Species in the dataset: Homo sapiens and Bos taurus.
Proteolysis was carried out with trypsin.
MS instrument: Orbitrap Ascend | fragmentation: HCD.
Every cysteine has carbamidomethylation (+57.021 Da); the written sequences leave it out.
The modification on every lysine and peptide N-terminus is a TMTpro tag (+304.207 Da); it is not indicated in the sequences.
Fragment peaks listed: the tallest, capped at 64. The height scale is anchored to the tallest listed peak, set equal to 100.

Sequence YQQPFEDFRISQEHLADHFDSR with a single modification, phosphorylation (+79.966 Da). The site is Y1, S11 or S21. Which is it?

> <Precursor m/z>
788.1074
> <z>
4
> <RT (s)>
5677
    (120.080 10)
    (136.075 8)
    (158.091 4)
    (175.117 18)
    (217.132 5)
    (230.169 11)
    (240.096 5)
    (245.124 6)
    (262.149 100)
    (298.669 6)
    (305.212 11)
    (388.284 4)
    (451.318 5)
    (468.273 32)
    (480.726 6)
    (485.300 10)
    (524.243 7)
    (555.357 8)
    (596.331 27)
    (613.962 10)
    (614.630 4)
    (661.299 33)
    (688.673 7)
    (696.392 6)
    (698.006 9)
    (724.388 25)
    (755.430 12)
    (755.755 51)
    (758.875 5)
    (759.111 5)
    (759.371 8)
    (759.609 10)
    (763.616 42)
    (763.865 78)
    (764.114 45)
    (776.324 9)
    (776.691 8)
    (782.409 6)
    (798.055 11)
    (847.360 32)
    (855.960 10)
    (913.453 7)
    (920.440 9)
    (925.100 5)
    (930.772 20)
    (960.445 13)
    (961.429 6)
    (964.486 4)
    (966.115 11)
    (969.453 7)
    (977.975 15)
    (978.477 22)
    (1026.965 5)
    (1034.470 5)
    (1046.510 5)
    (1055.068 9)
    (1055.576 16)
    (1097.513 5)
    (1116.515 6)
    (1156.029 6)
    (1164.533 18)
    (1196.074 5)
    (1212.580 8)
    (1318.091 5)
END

Checked against b1 at 468.273, b2 at 596.331 and b3 at 724.388: S11 fits, no fit for Y1. The ion evidence from y2 at 262.149, y5 at 661.299 and y7 at 847.360 matches a modified S11 and not a modification on S21. The residue carrying it is S11: YQQPFEDFRIS[Phospho]QEHLADHFDSR.

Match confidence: 0.99
Matched peaks:
120.080: imm(F)
136.075: imm(Y)
158.091: y1-NH3
175.117: y1
245.124: y2-NH3
262.149: y2
305.212: cleaved tag
468.273: b1
480.726: y8 2+
524.243: y4
596.331: b2
661.299: y5
696.392: a3
724.388: b3
763.616: parent-H3PO4 4+
763.865: parent-H3PO4 4+ iso1
764.114: parent-H3PO4 4+ iso2
776.324: y6
847.360: y7
913.453: b12-H3PO4 2+
920.440: y15-H3PO4 2+
960.445: y8
977.975: b13-H3PO4 2+
978.477: b13-H3PO4 2+ iso1
1026.965: b13 2+
1046.510: b14-H3PO4 2+
1097.513: y9
1164.533: y19-H3PO4 2+
1196.074: b17-H3PO4 2+
1212.580: b7